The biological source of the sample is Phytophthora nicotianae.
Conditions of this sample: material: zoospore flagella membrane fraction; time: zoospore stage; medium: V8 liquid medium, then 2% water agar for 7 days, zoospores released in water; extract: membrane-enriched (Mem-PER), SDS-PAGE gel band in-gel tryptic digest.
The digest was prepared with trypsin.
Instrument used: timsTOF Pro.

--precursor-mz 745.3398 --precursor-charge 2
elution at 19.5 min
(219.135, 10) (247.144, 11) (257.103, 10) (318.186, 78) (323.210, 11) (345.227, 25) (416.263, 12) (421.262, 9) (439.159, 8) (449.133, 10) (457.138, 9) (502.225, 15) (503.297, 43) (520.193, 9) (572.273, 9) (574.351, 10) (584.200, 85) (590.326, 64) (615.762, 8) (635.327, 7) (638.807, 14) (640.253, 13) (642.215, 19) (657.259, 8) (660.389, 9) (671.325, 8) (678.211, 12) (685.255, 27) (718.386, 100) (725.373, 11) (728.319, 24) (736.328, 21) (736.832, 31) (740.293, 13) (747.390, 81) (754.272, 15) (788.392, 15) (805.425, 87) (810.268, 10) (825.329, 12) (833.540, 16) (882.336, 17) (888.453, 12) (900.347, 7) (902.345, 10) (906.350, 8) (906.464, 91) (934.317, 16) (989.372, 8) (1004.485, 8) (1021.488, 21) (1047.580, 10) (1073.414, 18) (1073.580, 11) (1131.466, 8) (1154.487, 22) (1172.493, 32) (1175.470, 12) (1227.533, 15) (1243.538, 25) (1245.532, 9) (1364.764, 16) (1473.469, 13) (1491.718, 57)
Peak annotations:
mz,ion
345.227,y3 +GLR
416.263,y4 +A
503.297,y5 +S
590.326,y6 +S
718.386,y7 +Q
805.425,y8 +S
906.464,y9 +T
1021.488,y10 +D
1172.493,y11 +C[Trioxidation]
1243.538,y12 +A
247.144,b2 +FV
318.186,b3 +A
584.200,b5 +C[Trioxidation]D
685.255,b6 +T
900.347,b8 +SQ
788.392,y8-NH3
888.453,y9-H2O
1004.485,y10-NH3
1154.487,y11-H2O
754.272,b7-H2O
882.336,b8-H2O
657.259,a6
736.328,precursor-H2O^2+
736.832,precursor-NH3^2+
Plausible peptides:
#1 FVAC[Trioxidation]DTSQSSAGLR | 0.90
PTMs: trioxidation on C4
Error: +9.1 ppm
From protein: Histone-lysine N-methyltransferase (AM587_10011003, W2N658)
Residues: 16-29
Precursor neutral mass: 1488.665 Da